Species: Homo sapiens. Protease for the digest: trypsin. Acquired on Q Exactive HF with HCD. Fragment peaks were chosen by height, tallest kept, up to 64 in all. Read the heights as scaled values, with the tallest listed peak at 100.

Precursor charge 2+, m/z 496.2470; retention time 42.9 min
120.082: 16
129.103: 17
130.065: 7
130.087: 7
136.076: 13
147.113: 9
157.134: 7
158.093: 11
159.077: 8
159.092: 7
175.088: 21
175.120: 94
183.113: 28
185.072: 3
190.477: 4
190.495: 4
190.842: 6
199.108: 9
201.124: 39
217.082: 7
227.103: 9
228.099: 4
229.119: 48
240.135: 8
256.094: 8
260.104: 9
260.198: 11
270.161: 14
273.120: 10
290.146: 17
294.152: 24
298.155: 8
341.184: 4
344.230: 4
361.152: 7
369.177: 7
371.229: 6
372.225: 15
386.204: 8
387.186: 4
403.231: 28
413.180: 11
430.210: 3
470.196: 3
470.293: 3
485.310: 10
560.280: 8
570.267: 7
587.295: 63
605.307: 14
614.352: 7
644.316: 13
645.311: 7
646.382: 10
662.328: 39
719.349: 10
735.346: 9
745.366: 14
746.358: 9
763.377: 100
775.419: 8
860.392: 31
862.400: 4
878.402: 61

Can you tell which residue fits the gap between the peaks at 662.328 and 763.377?
The distance between the peaks is 101.049, which fits the residue mass of threonine (T), 101.048.

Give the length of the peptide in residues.
8 residues long.

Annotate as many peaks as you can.
mz,ion
763.38,y6+
175.12,y1+
587.30,y4-H2O+
878.40,y7+
229.12,b2+
201.12,a2+
662.33,y5+
860.39,y7-H2O+
403.23,y3+
294.15,y4-H2O++
290.15,y2+
745.37,y6-H2O+
605.31,y4+
644.32,y5-H2O+
158.09,y1-NH3+
273.12,y2-NH3+
260.10,internal GW(ox)
386.20,y3-NH3+
159.08,internal TG
217.08,internal DT
369.18,b4-H2O+
361.15,internal TGW(ox)
159.09,immonium W
387.19,b4+

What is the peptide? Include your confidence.
IDTGW(ox)LDR
Assignment confidence: highly likely, 90%

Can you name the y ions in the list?
y1, y2, y3, y4, y5, y6 and y7.